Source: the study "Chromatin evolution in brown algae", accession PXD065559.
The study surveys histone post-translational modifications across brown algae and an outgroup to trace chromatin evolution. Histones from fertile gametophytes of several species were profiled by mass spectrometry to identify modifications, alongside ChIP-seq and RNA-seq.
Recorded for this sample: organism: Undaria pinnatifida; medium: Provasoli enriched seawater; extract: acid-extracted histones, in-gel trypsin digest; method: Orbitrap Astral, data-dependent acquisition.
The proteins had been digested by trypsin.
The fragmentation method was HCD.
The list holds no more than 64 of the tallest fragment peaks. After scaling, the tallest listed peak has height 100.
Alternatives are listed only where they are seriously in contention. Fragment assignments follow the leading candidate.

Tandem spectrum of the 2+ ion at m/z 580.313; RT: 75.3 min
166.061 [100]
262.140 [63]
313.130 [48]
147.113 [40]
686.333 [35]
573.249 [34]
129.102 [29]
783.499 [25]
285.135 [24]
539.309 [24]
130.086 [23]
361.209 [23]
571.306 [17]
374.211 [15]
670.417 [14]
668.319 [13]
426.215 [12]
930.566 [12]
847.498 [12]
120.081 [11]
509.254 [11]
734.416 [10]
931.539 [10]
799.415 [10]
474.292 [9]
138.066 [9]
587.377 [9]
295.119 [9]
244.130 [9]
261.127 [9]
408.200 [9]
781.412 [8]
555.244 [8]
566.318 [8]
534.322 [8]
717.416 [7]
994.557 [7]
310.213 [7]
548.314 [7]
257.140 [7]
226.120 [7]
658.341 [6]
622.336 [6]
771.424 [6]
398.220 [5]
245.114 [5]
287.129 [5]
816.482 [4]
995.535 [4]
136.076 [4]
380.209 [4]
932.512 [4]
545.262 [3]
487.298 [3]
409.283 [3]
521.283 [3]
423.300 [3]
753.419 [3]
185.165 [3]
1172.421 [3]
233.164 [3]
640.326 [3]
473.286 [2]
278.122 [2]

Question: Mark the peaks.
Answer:
ion	m/z
y1	147.113
y2	262.140
y3	361.209
y4	474.292
y5	587.377
y6	734.416
y7	847.498
y8	994.557
b1	166.061
b2	313.130
b3	426.215
b4	573.249
b4 2+	287.129
b5	686.333
b6	799.415
y1-H2O	129.102
y1-NH3	130.086
y2-H2O	244.130
y2-NH3	245.114
y6-CH4SO	670.417
y7-CH4SO	783.499
y8-CH4SO	930.566
b2-H2O	295.119
b3-H2O	408.200
b4-CH4SO	509.254
b4-H2O	555.244
b4-H2O 2+	278.122
b5-CH4SO	622.336
b5-H2O	668.319
b6-H2O	781.412
a1	138.066
a2	285.135
a3	398.220
a5	658.341
a6	771.424
prec-CH4SO 2+	548.314
prec-H2O 2+	571.306
LM[+15.9949] internal	261.127
LM[+15.9949]L internal	374.211
LM[+15.9949]LL internal	487.298
FLM[+15.9949]L internal	521.283
imm(F)	120.081

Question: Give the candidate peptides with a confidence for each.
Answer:
  [+27.9949]-HFLM[+15.9949]LLVDK | 90%

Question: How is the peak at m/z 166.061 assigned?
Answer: At m/z 166.061 the ion is b1, which denotes the first residue (H), charge 1+.

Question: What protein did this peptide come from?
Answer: ATP synthase CF1 subunit delta (atpD, A0A6B7II28, Scytosiphon promiscuus), residues 89 to 97.